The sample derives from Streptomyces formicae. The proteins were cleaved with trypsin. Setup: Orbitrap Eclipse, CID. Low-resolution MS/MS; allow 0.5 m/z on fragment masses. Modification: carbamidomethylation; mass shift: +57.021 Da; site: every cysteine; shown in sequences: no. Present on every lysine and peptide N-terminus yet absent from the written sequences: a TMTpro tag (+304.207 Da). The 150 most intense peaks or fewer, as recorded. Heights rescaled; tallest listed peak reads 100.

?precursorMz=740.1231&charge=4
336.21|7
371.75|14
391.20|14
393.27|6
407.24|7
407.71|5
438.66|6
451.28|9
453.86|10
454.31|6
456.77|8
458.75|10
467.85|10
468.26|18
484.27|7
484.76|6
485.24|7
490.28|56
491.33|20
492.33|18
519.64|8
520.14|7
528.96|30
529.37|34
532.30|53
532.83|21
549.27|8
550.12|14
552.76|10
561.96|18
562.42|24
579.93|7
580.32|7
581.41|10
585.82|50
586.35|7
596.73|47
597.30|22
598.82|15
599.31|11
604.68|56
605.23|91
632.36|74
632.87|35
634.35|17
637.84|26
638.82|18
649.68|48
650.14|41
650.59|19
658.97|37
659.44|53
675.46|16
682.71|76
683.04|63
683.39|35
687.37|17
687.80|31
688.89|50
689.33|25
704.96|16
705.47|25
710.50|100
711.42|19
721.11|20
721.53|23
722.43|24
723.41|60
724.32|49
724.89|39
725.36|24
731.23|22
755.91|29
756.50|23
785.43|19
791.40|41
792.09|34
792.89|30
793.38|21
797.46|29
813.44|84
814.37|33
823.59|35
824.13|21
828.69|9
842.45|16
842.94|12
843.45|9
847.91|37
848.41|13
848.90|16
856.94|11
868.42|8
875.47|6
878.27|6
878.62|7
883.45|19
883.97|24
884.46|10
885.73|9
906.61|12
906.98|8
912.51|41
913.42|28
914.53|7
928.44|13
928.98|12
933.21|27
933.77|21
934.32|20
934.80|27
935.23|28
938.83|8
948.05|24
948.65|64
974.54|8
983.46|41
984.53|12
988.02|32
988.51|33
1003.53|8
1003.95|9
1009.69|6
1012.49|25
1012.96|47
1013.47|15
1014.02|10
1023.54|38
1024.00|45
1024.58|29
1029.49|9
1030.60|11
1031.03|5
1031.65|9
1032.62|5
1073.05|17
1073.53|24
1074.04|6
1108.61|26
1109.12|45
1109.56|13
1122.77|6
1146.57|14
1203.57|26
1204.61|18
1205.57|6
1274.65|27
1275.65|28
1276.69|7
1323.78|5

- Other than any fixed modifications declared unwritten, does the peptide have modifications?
  No, none to report.

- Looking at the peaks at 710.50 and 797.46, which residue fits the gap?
  Gap: 86.96 | Match: serine (S) | Residue mass: 87.03

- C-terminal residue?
  The residue is arginine (R).

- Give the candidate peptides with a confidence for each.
  YLESHEEALAHVAGYAVAHDVSER, probability 0.99

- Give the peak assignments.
  391.20 (y3 +SER); 490.28 (y4 +V); 605.23 (y5 +D); 813.44 (y7 +AH); 407.24 (y7^2+); 912.51 (y8 +V); 983.46 (y9 +A); 1146.57 (y10 +Y); 1203.57 (y11 +G); 1274.65 (y12 +A); 637.84 (y12^2+); 687.80 (y13^2+ +V); 755.91 (y14^2+ +H); 791.40 (y15^2+ +A); 847.91 (y16^2+ +L); 883.45 (y17^2+ +A); 948.05 (y18^2+ +E); 1012.96 (y19^2+ +E); 468.26 (b1 +Y); 581.41 (b2 +L); 710.50 (b3 +E); 797.46 (b4 +S); 467.85 (b5^2+ +H); 532.30 (b6^2+ +E); 596.73 (b7^2+ +E); 688.89 (b9^2+ +AL); 842.45 (b12^2+ +AHV); 878.27 (b13^2+ +A); 585.82 (b13^3+); 906.61 (b14^2+ +G); 988.02 (b15^2+ +Y); 1024.00 (b16^2+ +A); 683.04 (b16^3+); 1073.05 (b17^2+ +V); 1108.61 (b18^2+ +A); 1003.53 (y19-18^2+); 632.36 (b8^2+ or y18^3+); 491.33 (y4 iso1); 711.42 (b3 iso1); 814.37 (y7 iso1); 913.42 (y8 iso1); 984.53 (y9 iso1); 1204.61 (y11 iso1)

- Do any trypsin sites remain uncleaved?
  None present.

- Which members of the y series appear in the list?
  y3, y4, y5, y7, y8, y9, y10, y11, y12, y13, y14, y15, y16, y17, y18 and y19.

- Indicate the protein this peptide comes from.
  2-hydroxyhepta-2,4-diene-1,7-dioate isomerase (KY5_3012c, A0A291Q8A1), residues 140 to 163.

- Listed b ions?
  b1, b2, b3, b4, b5, b6, b7, b9, b12, b13, b14, b15, b16, b17 and b18.